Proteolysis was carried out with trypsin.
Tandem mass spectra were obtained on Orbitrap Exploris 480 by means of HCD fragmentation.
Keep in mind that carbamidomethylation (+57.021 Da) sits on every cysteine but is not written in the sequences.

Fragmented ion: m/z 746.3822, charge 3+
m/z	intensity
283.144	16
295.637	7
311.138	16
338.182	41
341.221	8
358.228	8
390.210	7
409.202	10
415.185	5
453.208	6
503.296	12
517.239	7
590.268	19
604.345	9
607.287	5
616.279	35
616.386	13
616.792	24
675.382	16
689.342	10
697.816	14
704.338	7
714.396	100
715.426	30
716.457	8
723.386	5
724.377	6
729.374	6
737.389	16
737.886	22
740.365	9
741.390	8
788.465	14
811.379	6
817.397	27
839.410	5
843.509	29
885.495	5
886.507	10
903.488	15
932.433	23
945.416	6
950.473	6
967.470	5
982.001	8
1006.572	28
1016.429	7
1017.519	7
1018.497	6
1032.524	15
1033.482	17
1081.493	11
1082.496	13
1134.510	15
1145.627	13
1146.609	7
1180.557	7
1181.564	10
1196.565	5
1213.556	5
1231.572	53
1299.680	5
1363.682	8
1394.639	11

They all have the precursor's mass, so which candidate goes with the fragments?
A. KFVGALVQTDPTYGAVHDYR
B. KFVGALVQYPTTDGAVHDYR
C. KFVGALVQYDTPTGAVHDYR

The answer is B, KFVGALVQYPTTDGAVHDYR.

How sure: 99%
Assignments: {"y4(2+)": 295.637, "y2": 338.182, "internal LVQ": 341.221, "b7(2+)": 358.228, "y7(2+)": 409.202, "internal PTTD": 415.185, "y3": 453.208, "b5": 503.296, "y9(2+)": 517.239, "y4": 590.268, "y11-H2O(2+)": 607.287, "y11(2+)": 616.279, "b6": 616.386, "y5": 689.342, "y12(2+)": 697.816, "precursor-H2O(3+)": 740.365, "y14(2+)": 811.379, "y7": 817.397, "b8": 843.509, "y8": 932.433, "b18(2+)": 950.473, "b9": 1006.572, "y9-NH3": 1016.429, "y9": 1033.482, "y10": 1134.510, "y11-H2O": 1213.556, "y11": 1231.572, "y12": 1394.639}